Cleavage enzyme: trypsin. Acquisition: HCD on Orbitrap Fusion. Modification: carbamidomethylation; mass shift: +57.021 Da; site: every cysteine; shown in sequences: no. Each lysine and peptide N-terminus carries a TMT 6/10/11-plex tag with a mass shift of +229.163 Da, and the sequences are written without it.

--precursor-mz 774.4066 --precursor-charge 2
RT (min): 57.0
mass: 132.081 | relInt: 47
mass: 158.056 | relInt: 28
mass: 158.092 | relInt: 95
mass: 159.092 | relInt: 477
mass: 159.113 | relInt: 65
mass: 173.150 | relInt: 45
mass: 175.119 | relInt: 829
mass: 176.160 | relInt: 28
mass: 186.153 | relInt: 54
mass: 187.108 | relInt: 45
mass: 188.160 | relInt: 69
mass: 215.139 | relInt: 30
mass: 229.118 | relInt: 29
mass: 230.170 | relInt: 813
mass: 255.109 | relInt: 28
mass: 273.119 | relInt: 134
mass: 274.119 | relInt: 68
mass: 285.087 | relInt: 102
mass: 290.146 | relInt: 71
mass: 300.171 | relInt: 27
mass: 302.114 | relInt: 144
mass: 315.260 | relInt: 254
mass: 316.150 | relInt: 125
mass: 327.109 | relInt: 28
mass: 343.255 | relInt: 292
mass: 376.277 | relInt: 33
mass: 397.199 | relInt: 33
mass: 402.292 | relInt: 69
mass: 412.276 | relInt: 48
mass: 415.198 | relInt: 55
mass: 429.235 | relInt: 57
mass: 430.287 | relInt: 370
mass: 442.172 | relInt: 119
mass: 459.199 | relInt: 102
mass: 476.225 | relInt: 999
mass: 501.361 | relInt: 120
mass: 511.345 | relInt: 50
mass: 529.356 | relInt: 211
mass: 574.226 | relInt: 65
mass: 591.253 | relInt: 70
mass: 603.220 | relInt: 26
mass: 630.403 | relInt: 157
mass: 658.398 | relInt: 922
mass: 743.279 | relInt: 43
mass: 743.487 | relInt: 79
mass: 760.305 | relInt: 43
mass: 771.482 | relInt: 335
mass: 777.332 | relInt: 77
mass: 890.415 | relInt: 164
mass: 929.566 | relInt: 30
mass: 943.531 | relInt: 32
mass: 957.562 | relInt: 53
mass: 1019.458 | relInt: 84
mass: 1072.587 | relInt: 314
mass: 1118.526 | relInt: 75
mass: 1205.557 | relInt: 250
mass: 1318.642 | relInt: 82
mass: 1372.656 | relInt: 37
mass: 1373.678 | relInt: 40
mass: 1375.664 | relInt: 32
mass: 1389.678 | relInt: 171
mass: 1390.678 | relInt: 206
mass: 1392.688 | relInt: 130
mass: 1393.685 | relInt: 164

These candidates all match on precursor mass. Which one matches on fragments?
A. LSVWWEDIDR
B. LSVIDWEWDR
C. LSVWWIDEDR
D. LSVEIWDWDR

LSVEIWDWDR, labeled D.

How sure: firm, 99%
Matched peaks:
y3 476.225
b4 658.398
y1 175.119
whole tag 230.170
imm. W 159.092
b2 430.287
b5 771.482
b7 1072.587
b1 343.255
a1 315.260
y9 1205.557
b3 529.356
y6 890.415
a4 630.403
WD internal 302.114
y2-NH3 273.119
SVE internal 316.150
a3 501.361
y3-NH3 459.199
y1-NH3 158.092
y7 1019.458
a5 743.487
y5 777.332
y8 1118.526
y2 290.146
y4 591.253
a2 402.292
WD-CO internal 274.119
y4-NH3 574.226
SV-CO internal 159.113
SVEI internal 429.235
IWD internal 415.198
b6 957.562
b3-H2O 511.345
b2-H2O 412.276
SV internal 187.108
y5-NH3 760.305
a6 929.566
VE internal 229.118
IW internal 300.171
WDWD internal 603.220